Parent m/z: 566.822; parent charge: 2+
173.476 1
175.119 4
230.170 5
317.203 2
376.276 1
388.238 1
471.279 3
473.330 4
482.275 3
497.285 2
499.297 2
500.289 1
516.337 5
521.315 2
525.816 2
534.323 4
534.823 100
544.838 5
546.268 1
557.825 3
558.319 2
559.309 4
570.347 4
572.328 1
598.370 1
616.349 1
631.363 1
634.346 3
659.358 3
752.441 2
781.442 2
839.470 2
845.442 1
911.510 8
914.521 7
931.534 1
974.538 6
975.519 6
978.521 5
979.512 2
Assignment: (+229.16)-SAM(+15.99)VPGGIR
ID confidence: 90%
PTMs: a TMT 6/10/11-plex tag on the N-terminus and oxidation on M3 | Chemical formula: C45[13C]4H86N13[15N]O14S | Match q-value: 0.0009 | Protein: Serine hydroxymethyltransferase (CHLRE_09g411900v5, A8J4R9) | Species: Chlamydomonas reinhardtii | Order not shown by the fragments: P5-G7
Assigned peaks:
175.119  y1
230.170  intact tag
317.203  b1
388.238  b2
471.279  b3-CH4SO
482.275  y5-NH3
499.297  y5
534.823  parent-CH4SO^2+
570.347  b4-CH4SO
598.370  y6
634.346  b4
752.441  y8-CH4SO
781.442  b7-CH4SO
845.442  b7

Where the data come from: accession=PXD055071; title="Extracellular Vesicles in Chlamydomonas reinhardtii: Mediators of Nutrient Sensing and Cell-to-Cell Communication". The sample material stems from Chlamydomonas reinhardtii. Conditions of this sample: material: extracellular vesicles from culture medium. For digestion, trypsin was used. Spectra were acquired by HCD fragmentation; the instrument was Orbitrap Fusion.